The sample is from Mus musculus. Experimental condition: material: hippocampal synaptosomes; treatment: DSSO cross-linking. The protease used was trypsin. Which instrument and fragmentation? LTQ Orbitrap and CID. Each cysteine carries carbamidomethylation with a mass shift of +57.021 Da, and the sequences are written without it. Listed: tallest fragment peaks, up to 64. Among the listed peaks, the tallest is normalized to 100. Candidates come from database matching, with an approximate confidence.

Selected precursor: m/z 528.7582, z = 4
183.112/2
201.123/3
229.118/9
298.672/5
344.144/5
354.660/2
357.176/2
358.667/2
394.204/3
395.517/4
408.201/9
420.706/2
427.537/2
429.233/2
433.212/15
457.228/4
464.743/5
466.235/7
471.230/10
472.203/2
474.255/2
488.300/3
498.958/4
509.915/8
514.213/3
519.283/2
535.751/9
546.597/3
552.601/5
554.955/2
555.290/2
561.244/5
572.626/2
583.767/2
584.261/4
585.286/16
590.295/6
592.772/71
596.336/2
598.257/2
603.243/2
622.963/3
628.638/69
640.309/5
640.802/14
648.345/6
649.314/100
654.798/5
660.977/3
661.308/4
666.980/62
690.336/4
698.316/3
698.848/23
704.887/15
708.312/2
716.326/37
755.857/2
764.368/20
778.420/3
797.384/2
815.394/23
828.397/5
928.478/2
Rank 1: IDDLQMVLNQ(+0.98)TEDHRQR (good); or IDDLQMVLN(+0.98)QTEDHRQR (speculative)
The doubt is over which residue is modified.
Modifications: deamidation on Q10
Theoretical neutral mass: 2111.0066 Da
Mass error: -1.4 ppm
Share of listed intensity explained: 85%
From protein: V-type proton ATPase 116 kDa subunit a 1 (Atp6v0a1, Q9Z1G4)
Residues: 272-288
Observed mass: 2111.004 Da
Stretches of unproven order: E12-D13, H14-R17
Interpreted peaks, taking the likeliest candidate: 596.336 -> y4, 298.672 -> y4++, 420.706 -> y6++, 471.230 -> y7++, 535.751 -> y8++, 592.772 -> y9++, 395.517 -> y9+++, 649.314 -> y10++, 433.212 -> y10+++, 698.848 -> y11++, 466.235 -> y11+++, 764.368 -> y12++, 509.915 -> y12+++, 828.397 -> y13++, 552.601 -> y13+++, 590.295 -> y14+++, 628.638 -> y15+++, 666.980 -> y16+++, 229.118 -> b2, 344.144 -> b3, 457.228 -> b4, 585.286 -> b5, 716.326 -> b6, 815.394 -> b7, 928.478 -> b8, 583.767 -> y9-H2O++, 584.261 -> y9-NH3++, 640.309 -> y10-H2O++, 640.802 -> y10-NH3++, 690.336 -> y11-NH3++, 755.857 -> y12-NH3++, 698.316 -> b6-H2O, 797.384 -> b7-H2O, 201.123 -> a2, 429.233 -> a4, 357.176 -> DLQ internal, 472.203 -> DDLQ internal